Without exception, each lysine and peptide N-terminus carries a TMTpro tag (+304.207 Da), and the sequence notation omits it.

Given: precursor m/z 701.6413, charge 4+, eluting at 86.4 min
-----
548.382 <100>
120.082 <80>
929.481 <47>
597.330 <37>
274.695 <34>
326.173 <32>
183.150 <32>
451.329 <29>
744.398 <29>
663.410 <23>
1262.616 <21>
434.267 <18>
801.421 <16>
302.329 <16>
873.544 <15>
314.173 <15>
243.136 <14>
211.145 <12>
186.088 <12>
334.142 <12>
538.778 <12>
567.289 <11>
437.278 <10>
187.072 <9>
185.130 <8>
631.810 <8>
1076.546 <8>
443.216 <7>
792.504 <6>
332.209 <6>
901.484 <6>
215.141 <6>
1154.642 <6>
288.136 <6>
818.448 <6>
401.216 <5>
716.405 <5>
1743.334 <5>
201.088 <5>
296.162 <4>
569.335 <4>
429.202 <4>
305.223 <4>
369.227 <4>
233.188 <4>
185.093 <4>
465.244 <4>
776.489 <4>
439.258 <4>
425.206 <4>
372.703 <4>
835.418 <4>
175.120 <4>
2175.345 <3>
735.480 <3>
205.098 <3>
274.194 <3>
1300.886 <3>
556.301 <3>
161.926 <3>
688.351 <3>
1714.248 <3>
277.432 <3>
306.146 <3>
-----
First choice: EYFGQFGEIEAIELPIDPK
Certainty: firm, 99%
Modifications: only the fixed ones
Molecular formula: C119[13C]14H201N23[15N]4O38
Explained intensity: 81%
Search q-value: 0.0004
Protein's organism: Mus musculus
Stretches of unproven order: G7-E8, I9-L14
Marked peaks: 451.329 -> y1 | 548.382 -> y2 | 274.695 -> y2^2+ | 663.410 -> y3 | 332.209 -> y3^2+ | 776.489 -> y4 | 873.544 -> y5 | 437.278 -> y5^2+ | 434.267 -> b1 | 597.330 -> b2 | 744.398 -> b3 | 801.421 -> b4 | 929.481 -> b5 | 1076.546 -> b6 | 1262.616 -> b8 | 569.335 -> a2 | 716.405 -> a3 | 901.484 -> a5 | 183.150 -> LP-28 internal | 185.130 -> AI internal | 186.088 -> GQ internal | 187.072 -> GE internal | 201.088 -> EA internal | 205.098 -> FG internal | 211.145 -> LP internal | 215.141 -> EI-28 internal | 243.136 -> EI internal | 296.162 -> IEA-18 internal | 314.173 -> IEA internal | 326.173 -> PID internal | 334.142 -> FGE internal | 429.202 -> GEIE internal | 439.258 -> LPID internal | 120.082 -> immonium F

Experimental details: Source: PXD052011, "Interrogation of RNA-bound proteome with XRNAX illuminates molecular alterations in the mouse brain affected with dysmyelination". Sample: Mus musculus. Trizol phase separation; XRNAX interphase extraction after 254 nm UV crosslinking, silica purification, RNase A; trypsin digestion, on-column TMT labelling, high-pH fractionation; nano-LC PepMap C18, Q Exactive HF-X, HCD, data-dependent acquisition. Sample conditions: material: whole brain. The sample was digested using trypsin. Setup: Q Exactive HF-X, HCD.